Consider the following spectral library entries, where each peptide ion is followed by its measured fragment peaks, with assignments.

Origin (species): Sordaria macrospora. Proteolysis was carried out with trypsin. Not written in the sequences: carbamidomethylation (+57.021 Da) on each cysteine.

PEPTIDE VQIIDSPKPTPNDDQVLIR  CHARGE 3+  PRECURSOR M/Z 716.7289
175.1186 19 y1
199.1077 7 PT internal
199.1806 6
201.1234 33 ID-28 internal
211.1074 26 b2-17
214.1184 18
226.1545 47 PK internal
227.1021 11
228.1341 78 b2
229.1166 33 ID internal
235.1440 18
261.1257 9
263.1390 12
288.2034 8 y2
313.1867 11 SPK internal
326.1700 10
341.2170 21 b3
373.2073 12
401.2846 7 y3
513.2637 10
532.2728 10
572.3004 10
575.3034 8
602.9642 9
628.4159 17 y5
645.3517 15
684.9999 13
690.3242 9
691.8250 8
698.8823 9
741.3617 12
743.4363 14 y6
746.4028 26
748.3932 7
790.9191 13
848.4384 6
893.4722 25
894.4500 22
895.4353 13
903.9443 18
904.9807 22
952.4878 8
961.0228 22 y17^2+
961.5242 80 b9-17
962.0121 11
966.5215 30
975.4802 17
978.4673 6
1017.0399 8
1023.4568 8
1043.5564 18
1069.5654 51 y9
1122.5552 14
1123.5417 12
1170.5283 26
1253.5986 11
1267.6642 100 y11
1382.6372 8
1481.7070 10
1492.8007 19 y13
1579.8273 34 y14
1694.8660 33 y15
1790.9294 12 y16-17
1807.9506 47 y16
Confidence: confident, 99%